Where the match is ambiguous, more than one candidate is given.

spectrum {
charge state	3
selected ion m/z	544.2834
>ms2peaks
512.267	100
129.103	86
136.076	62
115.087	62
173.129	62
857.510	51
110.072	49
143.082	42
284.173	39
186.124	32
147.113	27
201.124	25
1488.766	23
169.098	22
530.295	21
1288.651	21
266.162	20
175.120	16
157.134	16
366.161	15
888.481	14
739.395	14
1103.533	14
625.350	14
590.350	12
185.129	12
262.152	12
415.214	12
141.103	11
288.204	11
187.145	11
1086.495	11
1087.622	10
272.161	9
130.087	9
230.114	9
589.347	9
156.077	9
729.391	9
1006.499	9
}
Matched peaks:
110.072 → imm(H)
115.087 → a2
129.103 → y1-H2O
130.087 → y1-NH3
136.076 → imm(Y)
143.082 → b2
147.113 → y1
173.129 → internal-SL-CO
201.124 → internal-SL
230.114 → b3
266.162 → y2-H2O
272.161 → internal-ASL
284.173 → y2
366.161 → internal-PMH
415.214 → y3
512.267 → y4
625.350 → y5
729.391 → b7
739.395 → y6
1006.499 → b9
1103.533 → y9
1288.651 → y10
1488.766 → y12
Interpretation: AASLK[Carbamidomethyl]SNYNLPMHK (confidence 90%)
Elemental formula: C71H115N21O21S | Monoisotopic mass: 1629.8297 Da | Precursor error: -0.8 ppm | Explained intensity: 72% | Bond coverage: 11 of 13 | Source protein: Large ribosomal subunit protein uL4 (Rpl4, Q9D8E6) | Taxon: Mus musculus | Measured neutral mass: 1629.828 Da

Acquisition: The material is from Mus musculus. Protease: trypsin. Spectra were acquired on Q Exactive HF. Fragment m/z values are singly charged equivalents where a charge could be assigned, and as recorded otherwise.